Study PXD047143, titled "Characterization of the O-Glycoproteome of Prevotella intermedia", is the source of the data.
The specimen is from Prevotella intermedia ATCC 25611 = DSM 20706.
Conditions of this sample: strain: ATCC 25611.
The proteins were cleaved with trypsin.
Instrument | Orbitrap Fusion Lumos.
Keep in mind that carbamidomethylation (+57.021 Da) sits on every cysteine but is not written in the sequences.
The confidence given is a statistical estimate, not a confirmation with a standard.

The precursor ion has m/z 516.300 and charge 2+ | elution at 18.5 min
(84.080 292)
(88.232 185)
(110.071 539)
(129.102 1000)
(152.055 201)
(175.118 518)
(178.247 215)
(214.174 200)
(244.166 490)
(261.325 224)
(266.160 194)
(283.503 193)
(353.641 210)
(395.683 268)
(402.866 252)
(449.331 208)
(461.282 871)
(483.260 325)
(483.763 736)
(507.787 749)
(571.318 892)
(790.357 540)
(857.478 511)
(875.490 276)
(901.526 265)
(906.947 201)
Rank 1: RSVLDTGKR (fairly confident, 90%)
Backbone bonds with an ion: 3 of 8
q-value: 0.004
Source protein: Polyribonucleotide nucleotidyltransferase (pnp, A0A2G9IGZ6)
Species: Prevotella intermedia
Ions assigned: 84.080 = Imm-K-NH3; 175.118 = y1; 461.282 = y4; 507.787 = precursor-NH3^2; 571.318 = b5; 857.478 = b8; 875.490 = y8